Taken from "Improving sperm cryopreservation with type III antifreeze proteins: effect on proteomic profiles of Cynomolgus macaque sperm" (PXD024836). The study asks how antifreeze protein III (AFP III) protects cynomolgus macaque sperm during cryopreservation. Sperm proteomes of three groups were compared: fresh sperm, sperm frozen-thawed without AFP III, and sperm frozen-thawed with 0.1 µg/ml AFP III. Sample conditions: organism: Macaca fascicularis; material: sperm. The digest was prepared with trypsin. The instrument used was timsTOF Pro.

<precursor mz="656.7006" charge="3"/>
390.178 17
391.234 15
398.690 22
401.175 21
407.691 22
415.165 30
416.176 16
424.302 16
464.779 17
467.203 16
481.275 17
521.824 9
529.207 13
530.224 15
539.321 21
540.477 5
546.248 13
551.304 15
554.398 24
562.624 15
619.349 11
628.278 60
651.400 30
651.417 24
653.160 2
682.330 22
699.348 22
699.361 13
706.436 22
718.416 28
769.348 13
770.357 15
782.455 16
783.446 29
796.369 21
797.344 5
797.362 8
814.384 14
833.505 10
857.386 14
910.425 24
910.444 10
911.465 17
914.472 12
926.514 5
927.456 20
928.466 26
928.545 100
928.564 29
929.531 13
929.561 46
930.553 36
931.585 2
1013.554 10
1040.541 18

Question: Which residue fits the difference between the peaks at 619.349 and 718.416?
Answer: The match is valine (V): gap 99.067, residue mass 99.068.

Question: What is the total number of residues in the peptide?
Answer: Its length is 18 residues.

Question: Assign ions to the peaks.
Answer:
391.234 y3 +LMK
619.349 y5 +LD
718.416 y6 +V
928.545 y8 +PL
464.779 y8^2
415.165 b3 +NHY
529.207 b5 +GG
628.278 b6 +V
814.384 b8 +VS
407.691 b8^2
927.456 b9 +L
1040.541 b10 +I
796.369 b8-H2O
797.362 b8-NH3
398.690 b8-H2O^2
910.444 b9-NH3
651.400 internal PLVLDL

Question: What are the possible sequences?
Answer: NHYGGVVSLIPLVLDLMK [99%]